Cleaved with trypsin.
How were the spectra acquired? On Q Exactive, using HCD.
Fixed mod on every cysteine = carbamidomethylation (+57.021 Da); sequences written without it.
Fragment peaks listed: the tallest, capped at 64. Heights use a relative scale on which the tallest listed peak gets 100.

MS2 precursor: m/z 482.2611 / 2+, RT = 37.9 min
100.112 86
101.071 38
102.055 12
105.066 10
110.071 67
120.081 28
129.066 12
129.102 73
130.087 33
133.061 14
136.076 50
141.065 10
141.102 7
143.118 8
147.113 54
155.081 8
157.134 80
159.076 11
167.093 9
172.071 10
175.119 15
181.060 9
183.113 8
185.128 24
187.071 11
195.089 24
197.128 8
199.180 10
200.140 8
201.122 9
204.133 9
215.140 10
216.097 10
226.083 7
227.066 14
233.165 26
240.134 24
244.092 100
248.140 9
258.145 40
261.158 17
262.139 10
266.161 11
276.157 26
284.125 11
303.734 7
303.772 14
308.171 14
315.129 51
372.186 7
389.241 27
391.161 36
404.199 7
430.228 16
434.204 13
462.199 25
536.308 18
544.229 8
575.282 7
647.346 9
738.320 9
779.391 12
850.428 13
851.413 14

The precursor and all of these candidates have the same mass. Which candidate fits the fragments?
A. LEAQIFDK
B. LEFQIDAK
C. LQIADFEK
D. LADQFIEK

Choose D, LADQFIEK. The number of matched b and y ions is 3 for A, 2 for B, 3 for C and 8 for D.

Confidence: secure, 99%
Matched peaks: 101.07 imm Q, 102.06 imm E, 120.08 imm F, 129.10 y1-18, 130.09 y1-17, 147.11 y1, 157.13 a2, 185.13 b2, 258.15 y2-18, 276.16 y2, 315.13 internal ADQ, 389.24 y3, 391.16 internal DQF, 462.20 internal ADQF, 536.31 y4, 575.28 b5, 647.35 y5-17, 779.39 y6, 850.43 y7